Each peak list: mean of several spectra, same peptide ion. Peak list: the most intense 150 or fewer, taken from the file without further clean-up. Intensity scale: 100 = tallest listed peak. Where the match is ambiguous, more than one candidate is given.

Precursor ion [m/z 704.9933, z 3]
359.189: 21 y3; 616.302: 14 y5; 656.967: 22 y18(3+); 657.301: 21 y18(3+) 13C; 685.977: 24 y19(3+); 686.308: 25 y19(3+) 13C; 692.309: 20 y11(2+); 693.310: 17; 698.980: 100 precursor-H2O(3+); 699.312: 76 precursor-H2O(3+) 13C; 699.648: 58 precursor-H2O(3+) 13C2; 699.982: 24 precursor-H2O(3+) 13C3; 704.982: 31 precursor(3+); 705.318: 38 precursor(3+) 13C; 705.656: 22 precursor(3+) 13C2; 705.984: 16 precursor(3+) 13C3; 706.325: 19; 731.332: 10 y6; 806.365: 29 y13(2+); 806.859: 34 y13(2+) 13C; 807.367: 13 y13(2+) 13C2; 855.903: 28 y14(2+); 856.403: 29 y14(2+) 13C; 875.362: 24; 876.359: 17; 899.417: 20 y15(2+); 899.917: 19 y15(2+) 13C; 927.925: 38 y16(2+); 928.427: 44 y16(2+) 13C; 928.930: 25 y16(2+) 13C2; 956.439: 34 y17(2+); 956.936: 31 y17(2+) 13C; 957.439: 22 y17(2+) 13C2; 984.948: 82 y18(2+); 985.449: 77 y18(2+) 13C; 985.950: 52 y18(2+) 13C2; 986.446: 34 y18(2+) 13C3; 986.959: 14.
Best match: GSGGGSVDILHC[Carbamidomethyl]IEDWAPDK (near certain)
Mods: carbamidomethylation on C12; Chemical formula: C90H137N25O32S; Calculated mass: 2111.9582 Da; Order not fixed by the main ion series: D8-I9, L10-E14, W16-A17, P18-K20

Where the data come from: Species of origin: Zea mays. Fragmented by CID.